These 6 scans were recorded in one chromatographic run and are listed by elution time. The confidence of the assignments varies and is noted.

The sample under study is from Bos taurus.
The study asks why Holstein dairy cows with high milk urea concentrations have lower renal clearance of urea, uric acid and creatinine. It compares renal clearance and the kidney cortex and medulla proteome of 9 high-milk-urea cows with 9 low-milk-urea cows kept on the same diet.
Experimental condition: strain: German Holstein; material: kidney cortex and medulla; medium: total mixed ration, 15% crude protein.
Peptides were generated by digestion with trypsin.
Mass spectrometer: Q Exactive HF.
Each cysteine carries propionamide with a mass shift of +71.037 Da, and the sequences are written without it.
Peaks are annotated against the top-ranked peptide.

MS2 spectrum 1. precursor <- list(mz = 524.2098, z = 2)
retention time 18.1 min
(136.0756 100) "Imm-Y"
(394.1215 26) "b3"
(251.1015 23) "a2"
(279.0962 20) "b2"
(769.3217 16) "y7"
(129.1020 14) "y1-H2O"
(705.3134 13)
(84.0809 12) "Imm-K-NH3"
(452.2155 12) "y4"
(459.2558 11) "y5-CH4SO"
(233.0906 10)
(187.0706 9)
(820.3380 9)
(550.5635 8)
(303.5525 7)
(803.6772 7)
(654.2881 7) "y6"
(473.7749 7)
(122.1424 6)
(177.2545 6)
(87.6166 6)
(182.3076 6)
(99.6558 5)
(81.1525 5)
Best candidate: YDDMASAM(ox)K (uncertain) or YDDMAAAM(diox)K (outside chance)

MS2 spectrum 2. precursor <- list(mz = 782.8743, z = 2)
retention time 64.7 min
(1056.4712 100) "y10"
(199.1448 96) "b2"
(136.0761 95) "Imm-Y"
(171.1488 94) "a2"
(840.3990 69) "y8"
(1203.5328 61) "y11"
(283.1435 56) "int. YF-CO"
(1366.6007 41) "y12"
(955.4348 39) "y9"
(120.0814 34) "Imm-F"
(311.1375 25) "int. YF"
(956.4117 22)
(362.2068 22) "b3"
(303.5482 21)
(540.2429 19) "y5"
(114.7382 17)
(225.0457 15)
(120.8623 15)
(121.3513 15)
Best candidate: VVYFTDGSRPYGGF (probable)

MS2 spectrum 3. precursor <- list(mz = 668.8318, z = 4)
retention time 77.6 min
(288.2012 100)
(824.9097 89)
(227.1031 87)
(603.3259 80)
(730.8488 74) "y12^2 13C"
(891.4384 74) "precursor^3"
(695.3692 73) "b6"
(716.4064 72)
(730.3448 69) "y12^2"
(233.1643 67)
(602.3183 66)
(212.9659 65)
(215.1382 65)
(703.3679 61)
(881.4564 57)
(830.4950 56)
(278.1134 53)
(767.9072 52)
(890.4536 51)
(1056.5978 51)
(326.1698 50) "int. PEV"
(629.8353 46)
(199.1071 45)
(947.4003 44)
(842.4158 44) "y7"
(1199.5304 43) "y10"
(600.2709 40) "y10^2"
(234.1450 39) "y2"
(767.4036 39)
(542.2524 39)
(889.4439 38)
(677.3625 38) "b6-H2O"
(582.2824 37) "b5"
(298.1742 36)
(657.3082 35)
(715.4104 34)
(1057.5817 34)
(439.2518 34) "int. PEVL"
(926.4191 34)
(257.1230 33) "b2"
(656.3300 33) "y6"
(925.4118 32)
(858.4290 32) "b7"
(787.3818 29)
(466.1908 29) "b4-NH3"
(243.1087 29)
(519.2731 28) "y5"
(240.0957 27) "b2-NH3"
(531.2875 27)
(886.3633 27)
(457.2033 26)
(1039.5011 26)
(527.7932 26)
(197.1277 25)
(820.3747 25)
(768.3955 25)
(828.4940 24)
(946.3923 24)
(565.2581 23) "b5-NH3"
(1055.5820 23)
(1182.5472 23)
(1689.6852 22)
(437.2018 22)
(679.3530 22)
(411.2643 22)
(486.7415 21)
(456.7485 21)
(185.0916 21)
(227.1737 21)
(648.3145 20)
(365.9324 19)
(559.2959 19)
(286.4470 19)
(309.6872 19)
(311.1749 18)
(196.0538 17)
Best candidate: QQPEVLYNQIFINNEWHDAVSK (probable)

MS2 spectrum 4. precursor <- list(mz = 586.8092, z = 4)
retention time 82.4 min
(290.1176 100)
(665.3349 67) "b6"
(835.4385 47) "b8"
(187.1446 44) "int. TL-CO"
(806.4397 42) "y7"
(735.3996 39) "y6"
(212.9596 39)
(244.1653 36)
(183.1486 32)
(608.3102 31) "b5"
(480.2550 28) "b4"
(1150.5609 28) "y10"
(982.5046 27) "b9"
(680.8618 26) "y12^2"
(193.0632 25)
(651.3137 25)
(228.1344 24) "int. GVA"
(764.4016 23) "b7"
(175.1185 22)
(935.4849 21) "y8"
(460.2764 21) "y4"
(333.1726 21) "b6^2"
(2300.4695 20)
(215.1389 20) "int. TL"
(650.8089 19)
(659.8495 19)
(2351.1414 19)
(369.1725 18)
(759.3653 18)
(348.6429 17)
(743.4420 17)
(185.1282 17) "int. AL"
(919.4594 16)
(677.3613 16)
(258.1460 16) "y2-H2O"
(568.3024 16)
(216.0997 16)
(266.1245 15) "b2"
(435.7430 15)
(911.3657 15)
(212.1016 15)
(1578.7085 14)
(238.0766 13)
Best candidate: HQTLQGVAFPISQEAFQALEK with an M+2 precursor (secure)

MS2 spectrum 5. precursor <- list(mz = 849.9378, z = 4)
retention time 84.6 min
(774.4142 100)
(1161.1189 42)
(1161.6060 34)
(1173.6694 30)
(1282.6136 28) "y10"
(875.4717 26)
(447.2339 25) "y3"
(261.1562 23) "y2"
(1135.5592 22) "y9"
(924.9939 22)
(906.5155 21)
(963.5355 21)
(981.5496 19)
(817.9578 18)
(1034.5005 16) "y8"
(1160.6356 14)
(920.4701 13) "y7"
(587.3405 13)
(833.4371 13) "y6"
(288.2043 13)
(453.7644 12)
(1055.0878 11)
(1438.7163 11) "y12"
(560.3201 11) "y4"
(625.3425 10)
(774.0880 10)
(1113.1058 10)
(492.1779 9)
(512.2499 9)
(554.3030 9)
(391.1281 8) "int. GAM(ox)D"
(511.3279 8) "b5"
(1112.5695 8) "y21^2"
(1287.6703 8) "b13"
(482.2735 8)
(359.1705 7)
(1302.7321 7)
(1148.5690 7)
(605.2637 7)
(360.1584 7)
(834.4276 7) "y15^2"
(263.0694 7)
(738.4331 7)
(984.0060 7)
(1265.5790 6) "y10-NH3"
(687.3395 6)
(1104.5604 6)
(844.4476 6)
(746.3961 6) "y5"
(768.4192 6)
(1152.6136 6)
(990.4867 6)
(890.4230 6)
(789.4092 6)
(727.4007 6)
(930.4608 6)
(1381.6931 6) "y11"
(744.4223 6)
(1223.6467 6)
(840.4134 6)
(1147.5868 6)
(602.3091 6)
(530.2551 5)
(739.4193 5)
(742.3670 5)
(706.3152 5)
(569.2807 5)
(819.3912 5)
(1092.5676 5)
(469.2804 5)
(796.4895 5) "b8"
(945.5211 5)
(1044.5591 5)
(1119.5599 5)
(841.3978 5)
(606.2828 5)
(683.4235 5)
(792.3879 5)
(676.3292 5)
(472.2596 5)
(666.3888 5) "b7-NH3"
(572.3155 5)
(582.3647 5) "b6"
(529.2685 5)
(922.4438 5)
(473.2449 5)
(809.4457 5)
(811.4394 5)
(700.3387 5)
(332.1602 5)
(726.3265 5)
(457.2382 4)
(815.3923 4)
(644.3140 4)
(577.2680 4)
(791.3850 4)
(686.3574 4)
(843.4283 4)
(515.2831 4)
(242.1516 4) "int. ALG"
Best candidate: VIINAATLTGAM(ox)DIALGSGATGVFTNSSWLWNK with an M+1 precursor (secure)

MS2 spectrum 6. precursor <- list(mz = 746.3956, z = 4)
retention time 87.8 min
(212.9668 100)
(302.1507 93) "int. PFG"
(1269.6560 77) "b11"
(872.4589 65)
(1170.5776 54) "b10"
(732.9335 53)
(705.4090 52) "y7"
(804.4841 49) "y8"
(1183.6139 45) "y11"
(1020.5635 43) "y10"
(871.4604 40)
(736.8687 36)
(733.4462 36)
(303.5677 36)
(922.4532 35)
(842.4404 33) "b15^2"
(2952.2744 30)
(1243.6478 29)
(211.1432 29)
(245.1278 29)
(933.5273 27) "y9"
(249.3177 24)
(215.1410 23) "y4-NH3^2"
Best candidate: VSSEQEHFLIVPFGLLYSEVTASSLVK with an M+3 precursor (probable)